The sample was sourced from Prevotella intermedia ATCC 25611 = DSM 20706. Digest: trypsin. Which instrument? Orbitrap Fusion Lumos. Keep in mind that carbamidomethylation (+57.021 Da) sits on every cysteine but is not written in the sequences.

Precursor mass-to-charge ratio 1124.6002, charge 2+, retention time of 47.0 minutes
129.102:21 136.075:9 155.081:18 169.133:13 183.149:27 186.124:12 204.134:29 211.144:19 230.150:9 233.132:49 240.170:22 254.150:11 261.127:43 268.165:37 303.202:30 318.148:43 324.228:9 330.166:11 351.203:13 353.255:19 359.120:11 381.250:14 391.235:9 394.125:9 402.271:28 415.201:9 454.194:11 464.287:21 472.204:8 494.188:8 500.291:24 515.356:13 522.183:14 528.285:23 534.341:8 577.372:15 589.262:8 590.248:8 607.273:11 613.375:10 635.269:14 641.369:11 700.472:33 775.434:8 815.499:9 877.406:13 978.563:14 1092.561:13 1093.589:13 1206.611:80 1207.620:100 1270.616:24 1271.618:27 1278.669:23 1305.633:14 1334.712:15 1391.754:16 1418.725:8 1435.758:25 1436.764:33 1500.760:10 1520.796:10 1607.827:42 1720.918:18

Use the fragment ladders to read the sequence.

The precursor appears at m/z 1124.6002 with charge 2+; its neutral mass is 2247.186 Da.

Stepping through the y ions from the C-terminus, beginning from water plus a proton (19.018):
y2 204.134: +185.116 = a mass that would fit G + K
y3 303.202: +99.068 = V
y4 402.271: +99.069 = V
y5 515.356: +113.085 = L/I
y7 700.472: +185.116 = a mass that would fit G + K
y8 815.499: +115.027 = D
y9 978.563: +163.064 = Y
y10 1093.589: +115.026 = D
y12 1278.669: +185.080 = a mass that would fit A + N, or G + Q
y13 1391.754: +113.085 = L/I
y14 1520.796: +129.042 = E
y15 1607.827: +87.031 = S
y16 1720.918: +113.091 = L/I
Remaining mass between the last y ion and MH+: 527.28 = a gap, not read here

b-ion ladder, read starting at the N-terminus, from a single proton (1.007):
b2 261.127: +260.120 = a mass that would fit L/I + M(+15.99), or P + Y
b3 318.148: +57.021 = G
b4 415.201: +97.053 = P
b5 528.285: +113.084 = L/I
b6 641.369: +113.084 = L/I

That gives <gap 260.120>GPLLSEL<gap 185.080>DYD<gap 185.116>LVV<gap 185.116>; these steps do not settle the rest. L stands for leucine or isoleucine, which have the same mass.

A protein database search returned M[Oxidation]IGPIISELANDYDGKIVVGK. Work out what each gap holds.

260.120 Da is M[Oxidation]I, whose residues add up to 260.119.
185.080 Da is AN, whose residues add up to 185.080.
185.116 Da is GK, whose residues add up to 185.116.
185.116 Da is GK, whose residues add up to 185.116.
Peptide mass: 2247.182 Da (calculated).

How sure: 0.99
Peak labels:
a2: 233.132
b3: 318.148
b2: 261.127
y15: 1607.827
internal-IGP: 268.165
y7: 700.472
y3: 303.202
y2: 204.134
y4: 402.271
internal-PI-CO: 183.149
a5: 500.291
b5: 528.285
y12: 1278.669
y1-H2O: 129.102
b5-CH4SO: 464.287
internal-PI: 211.144
y16: 1720.918
internal-GP: 155.081
y13: 1391.754
b6-CH4SO: 577.372
y9: 978.563
internal-IGPI: 381.250
y10: 1093.589
b4-CH4SO: 351.203
y5: 515.356
y2-H2O: 186.124
b6: 641.369
b3-CH4SO: 254.150
internal-ISE: 330.166
a6: 613.375
y14: 1520.796
y8: 815.499
internal-DYD: 394.125
internal-PII: 324.228
b4: 415.201
imm. Y: 136.075
Probably mixed in: IGADDYITKPFSM[Oxidation]EELVFR, charge 2, m/z 1124.05; its peaks: b5 472.204, y4 534.341, b6 635.269, y10 1270.616